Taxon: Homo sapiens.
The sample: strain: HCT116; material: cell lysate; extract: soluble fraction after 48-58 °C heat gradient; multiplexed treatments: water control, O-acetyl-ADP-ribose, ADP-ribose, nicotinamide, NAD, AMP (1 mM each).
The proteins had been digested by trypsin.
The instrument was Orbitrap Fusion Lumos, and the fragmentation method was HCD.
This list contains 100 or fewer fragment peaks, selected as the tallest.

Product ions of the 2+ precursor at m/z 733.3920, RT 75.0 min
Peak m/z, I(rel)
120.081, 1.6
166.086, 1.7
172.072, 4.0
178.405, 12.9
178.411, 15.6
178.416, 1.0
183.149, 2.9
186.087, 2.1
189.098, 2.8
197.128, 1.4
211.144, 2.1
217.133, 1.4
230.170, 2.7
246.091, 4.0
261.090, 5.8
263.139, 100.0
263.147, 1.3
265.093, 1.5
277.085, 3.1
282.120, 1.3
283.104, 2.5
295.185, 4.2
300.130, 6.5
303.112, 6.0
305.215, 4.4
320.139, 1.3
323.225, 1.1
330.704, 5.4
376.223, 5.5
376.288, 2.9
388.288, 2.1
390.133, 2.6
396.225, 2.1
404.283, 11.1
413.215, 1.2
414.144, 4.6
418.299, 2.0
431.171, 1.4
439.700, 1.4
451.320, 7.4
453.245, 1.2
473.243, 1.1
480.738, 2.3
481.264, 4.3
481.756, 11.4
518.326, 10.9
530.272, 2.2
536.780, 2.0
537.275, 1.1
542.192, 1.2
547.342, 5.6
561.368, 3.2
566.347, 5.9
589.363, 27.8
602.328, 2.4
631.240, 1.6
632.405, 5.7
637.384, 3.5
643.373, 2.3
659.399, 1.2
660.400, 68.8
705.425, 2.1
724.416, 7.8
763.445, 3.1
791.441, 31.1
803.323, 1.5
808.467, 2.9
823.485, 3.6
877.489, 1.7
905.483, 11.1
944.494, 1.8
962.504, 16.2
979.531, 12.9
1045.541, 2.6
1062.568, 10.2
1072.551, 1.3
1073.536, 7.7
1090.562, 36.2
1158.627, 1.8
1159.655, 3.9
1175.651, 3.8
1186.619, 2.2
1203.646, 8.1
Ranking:
1) (tmtpro)-VNAAMNGQLPF	0.99
PTMs: a TMTpro tag on the N-terminus
Theoretical neutral mass: 1464.7720 Da
Intensity explained: 71%
Cleavages seen: 10 of 10
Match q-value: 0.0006
Protein: Septin-10 (SEPTIN10, Q9P0V9)
Residues: 249-259
Measured neutral mass: 1464.769 Da
Termini: one end was not made by the enzyme
Order not shown by the fragments: none
Peak labels: 166.086 y1 +F, 263.139 y2 +P, 376.223 y3 +L, 404.283 b1 +(tmtpro)-V, 518.326 b2 +N, 589.363 b3 +A, 660.400 b4 +A, 791.441 b5 +M, 905.483 b6 +N, 962.504 b7 +G, 1090.562 b8 +Q, 1203.646 b9 +L, 643.373 b4-NH3, 944.494 b7-H2O, 1072.551 b8-H2O, 1073.536 b8-NH3, 1186.619 b9-NH3, 376.288 a1, 561.368 a3, 632.405 a4, 763.445 a5, 877.489 a6, 1062.568 a8, 1175.651 a9, 172.072 internal-NG, 183.149 internal-LP-CO, 186.087 internal-NA, 211.144 internal-LP, 246.091 internal-MN, 300.130 internal-NGQ, 303.112 internal-MNG, 396.225 internal-GQLP, 413.215 internal-NGQL, 431.171 internal-MNGQ, 120.081 imm(F), 305.215 whole tag